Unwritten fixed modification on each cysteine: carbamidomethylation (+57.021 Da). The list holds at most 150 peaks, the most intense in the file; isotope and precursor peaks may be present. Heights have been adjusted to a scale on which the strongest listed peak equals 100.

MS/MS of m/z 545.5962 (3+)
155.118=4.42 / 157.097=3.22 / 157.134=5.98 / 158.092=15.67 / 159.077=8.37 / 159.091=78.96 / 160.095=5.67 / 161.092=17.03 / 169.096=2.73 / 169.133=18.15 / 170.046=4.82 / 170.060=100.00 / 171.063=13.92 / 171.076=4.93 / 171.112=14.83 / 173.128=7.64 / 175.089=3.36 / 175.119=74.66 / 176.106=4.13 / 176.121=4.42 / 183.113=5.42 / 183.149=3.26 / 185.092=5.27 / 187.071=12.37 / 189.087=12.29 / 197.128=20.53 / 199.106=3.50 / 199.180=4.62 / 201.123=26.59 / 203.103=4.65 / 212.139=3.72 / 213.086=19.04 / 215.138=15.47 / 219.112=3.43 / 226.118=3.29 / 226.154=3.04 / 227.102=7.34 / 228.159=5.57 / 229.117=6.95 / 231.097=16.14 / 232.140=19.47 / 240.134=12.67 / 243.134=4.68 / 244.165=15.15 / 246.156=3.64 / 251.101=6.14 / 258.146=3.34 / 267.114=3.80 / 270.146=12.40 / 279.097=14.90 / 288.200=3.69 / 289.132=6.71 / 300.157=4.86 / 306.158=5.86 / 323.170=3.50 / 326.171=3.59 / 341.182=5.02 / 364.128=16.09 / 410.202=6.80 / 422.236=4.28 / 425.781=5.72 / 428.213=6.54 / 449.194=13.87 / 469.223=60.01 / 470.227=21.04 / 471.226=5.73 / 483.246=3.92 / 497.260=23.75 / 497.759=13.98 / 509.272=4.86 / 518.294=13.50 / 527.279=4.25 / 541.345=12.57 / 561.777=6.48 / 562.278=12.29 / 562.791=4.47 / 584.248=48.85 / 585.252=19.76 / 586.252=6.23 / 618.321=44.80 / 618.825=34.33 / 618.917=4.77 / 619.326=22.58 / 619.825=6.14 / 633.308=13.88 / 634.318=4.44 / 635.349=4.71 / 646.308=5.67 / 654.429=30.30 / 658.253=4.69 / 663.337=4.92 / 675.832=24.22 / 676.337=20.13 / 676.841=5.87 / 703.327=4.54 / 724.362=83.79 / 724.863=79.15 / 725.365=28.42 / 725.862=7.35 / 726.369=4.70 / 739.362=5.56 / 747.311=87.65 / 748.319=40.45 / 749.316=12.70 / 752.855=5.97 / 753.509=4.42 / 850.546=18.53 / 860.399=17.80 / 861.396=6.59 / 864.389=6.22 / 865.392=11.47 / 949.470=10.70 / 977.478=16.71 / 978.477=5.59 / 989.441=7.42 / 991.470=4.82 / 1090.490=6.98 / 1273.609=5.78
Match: STVGTVTEIYDYMR
How sure: secure
Modified residues: none
Calculated monoisotopic mass: 1633.7658 Da
Error: +0.6 ppm
Cleavages seen: 9 of 13
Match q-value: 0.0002
From protein: UvrABC system protein A (uvrA, Q5LRB1)
Taxon: Ruegeria pomeroyi
Measured neutral mass: 1633.767 Da
Fragment ions: y5 at 747.311; y1 at 175.119; y3 at 469.223; y4 at 584.248; y5 13C at 748.319; y3 13C at 470.227; y4 13C at 585.252; y6 at 860.399; a2 at 161.092; y1-NH3 at 158.092; y5 13C2 at 749.316; internal-TVG-H2O at 240.134; b3-H2O at 270.146; b2 at 189.087; y7 at 989.441; y8 at 1090.490; y2-NH3 at 289.132; y6 13C at 861.396; b5-H2O at 428.213; y4 13C2 at 586.252; y2 at 306.158; y3 13C2 at 471.226; b2-H2O at 171.076; y1 13C at 176.121; b6-H2O at 527.279; internal-TVG at 258.146

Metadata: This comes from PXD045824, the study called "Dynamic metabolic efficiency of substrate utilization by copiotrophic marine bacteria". Species in the dataset: Alteromonas macleodii and Ruegeria pomeroyi DSS-3. Experimental condition: strain: DSS-3; material: cells; medium: acetate. The peptides result from digestion with trypsin. The spectra were recorded on Orbitrap Fusion.